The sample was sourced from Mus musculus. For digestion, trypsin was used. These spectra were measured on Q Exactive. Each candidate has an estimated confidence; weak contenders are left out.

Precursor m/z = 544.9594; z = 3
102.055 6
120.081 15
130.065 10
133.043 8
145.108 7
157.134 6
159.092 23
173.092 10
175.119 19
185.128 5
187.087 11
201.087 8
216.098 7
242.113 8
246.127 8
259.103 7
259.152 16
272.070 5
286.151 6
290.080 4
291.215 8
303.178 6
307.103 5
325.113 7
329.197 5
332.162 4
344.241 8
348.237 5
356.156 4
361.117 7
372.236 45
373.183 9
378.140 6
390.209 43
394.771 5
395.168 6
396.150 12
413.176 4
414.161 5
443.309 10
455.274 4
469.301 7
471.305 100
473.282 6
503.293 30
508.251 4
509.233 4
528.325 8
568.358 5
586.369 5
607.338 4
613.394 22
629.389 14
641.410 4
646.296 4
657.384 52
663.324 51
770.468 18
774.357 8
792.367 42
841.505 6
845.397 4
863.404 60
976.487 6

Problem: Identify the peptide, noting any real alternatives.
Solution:
1. [iTRAQ4plex]-NIVWIAEC[Carbamidomethyl]ISQR, probability 99%

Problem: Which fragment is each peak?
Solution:
175.119	y(1)
303.178	y(2)
390.209	y(3)
503.293	y(4)
663.324	y(5)
332.162	y(5)^2
792.367	y(6)
863.404	y(7)
976.487	y(8)
259.152	b(1)
372.236	b(2)
471.305	b(3)
657.384	b(4)
770.468	b(5)
841.505	b(6)
286.151	y(2)-NH3
373.183	y(3)-NH3
646.296	y(5)-NH3
774.357	y(6)-H2O
845.397	y(7)-H2O
344.241	a(2)
443.309	a(3)
629.389	a(4)
157.134	int IA-CO
173.092	int AE-CO
185.128	int IA
201.087	int AE
216.098	int SQ
272.070	int EC[Carbamidomethyl]-H2O
290.080	int EC[Carbamidomethyl]
361.117	int AEC[Carbamidomethyl]
102.055	Imm-E
133.043	Imm-C(cam)
159.092	Imm-W
145.108	whole tag

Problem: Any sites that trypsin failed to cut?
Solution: No.

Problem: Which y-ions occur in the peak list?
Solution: y1, y2, y3, y4, y5, y6, y7 and y8.

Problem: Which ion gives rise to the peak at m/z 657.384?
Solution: That peak, m/z 657.384, is b(4): the first 4 residues (NIVW), charge 1+.